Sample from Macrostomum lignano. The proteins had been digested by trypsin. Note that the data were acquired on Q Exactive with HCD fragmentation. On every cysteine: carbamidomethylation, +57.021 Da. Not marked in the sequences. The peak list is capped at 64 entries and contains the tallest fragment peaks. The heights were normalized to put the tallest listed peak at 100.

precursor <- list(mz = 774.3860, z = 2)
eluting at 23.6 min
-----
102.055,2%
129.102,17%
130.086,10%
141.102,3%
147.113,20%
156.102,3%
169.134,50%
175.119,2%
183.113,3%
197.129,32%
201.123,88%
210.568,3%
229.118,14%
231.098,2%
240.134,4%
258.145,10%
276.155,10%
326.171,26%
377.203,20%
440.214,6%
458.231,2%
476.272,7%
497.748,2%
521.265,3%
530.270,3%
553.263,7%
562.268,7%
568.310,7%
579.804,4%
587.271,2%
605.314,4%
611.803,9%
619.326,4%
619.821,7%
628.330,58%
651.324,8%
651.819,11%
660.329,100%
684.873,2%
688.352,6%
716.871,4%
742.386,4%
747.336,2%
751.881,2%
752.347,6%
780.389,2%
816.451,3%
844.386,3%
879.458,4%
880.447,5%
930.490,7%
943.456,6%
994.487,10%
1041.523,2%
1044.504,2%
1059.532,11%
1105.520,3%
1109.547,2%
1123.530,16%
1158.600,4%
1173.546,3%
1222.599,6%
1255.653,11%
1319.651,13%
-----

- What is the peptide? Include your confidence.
  DIPVENKM[+15.9949]EVTEK
Probability correct: 99%

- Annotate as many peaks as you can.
  660.329 is y11^2+, 201.123 is a2, 628.330 is y11-64^2+, 169.134 is int PV-28, 197.129 is int PV, 326.171 is b3, 377.203 is y3, 147.113 is y1, 129.102 is y1-18, 1123.530 is y9, 229.118 is b2, 1319.651 is y11, 1059.532 is y9-64, 651.819 is y11-17^2+, 1255.653 is y11-64, 994.487 is y8, 276.155 is y2, 130.086 is y1-17, 258.145 is y2-18, 611.803 is y10^2+, 651.324 is y11-18^2+, 568.310 is int PVENK, 476.272 is y4, 562.268 is y9^2+, 930.490 is y8-64, 553.263 is y9-18^2+, 752.347 is y6, 688.352 is y6-64, 440.214 is int PVEN, 1222.599 is y10, 943.456 is b8, 880.447 is y7, 605.314 is y5, 716.871 is y12^2+, 1158.600 is y10-64, 579.804 is y10-64^2+, 879.458 is b8-64, 742.386 is precursor-64^2+, 816.451 is y7-64, 1105.520 is y9-18, 530.270 is y9-64^2+, 231.098 is int TE, 684.873 is y12-64^2+, 497.748 is y8^2+, 102.055 is imm. E

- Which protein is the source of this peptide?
  SHSP domain-containing protein (BOX15_Mlig011207g2, A0A267EKQ7), residues 263 to 275.